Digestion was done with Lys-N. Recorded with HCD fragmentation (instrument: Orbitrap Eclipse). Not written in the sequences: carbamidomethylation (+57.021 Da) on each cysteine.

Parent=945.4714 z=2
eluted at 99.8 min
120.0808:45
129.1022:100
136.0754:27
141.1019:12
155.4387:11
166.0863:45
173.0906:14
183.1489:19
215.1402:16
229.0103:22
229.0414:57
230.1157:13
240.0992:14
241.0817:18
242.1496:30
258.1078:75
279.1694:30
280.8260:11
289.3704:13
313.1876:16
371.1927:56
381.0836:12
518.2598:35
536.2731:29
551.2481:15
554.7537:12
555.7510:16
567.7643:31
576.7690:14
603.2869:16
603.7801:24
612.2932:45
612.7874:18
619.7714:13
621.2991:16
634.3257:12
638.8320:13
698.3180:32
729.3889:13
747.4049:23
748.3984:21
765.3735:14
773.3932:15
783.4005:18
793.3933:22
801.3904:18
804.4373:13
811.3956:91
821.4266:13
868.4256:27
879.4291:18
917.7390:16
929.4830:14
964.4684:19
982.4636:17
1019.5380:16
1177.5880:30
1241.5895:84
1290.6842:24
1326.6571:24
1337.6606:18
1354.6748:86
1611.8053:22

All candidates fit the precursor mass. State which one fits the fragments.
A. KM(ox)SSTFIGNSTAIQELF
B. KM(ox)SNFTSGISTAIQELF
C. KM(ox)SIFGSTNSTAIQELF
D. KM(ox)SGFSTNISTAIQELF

A, KM(ox)SSTFIGNSTAIQELF. Tally of matched b and y ions: 12 for A, 8 for B, 9 for C and 8 for D.

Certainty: 99%
Matched peaks: 811.3956 b7, 1354.6748 b13, 1241.5895 b12, 258.1078 int(QE), 371.1927 int(IQE), 120.0808 immonium F, 166.0863 y1, 612.2932 b12-H2O 2+, 518.2598 y4-H2O, 698.3180 b6, 242.1496 int(IQ), 279.1694 y2, 1177.5880 b12-CH4SO, 536.2731 y4, 868.4256 b8, 747.4049 b7-CH4SO, 793.3933 b7-H2O, 964.4684 b9-H2O, 612.7874 b12-NH3 2+, 1337.6606 b13-NH3, 982.4636 b9, 621.2991 b12 2+, 313.1876 int(AIQ), 551.2481 b5, 240.0992 int(QE-H2O), 576.7690 b11-H2O 2+, 173.0906 int(TA), 230.1157 int(QE-CO), 821.4266 y7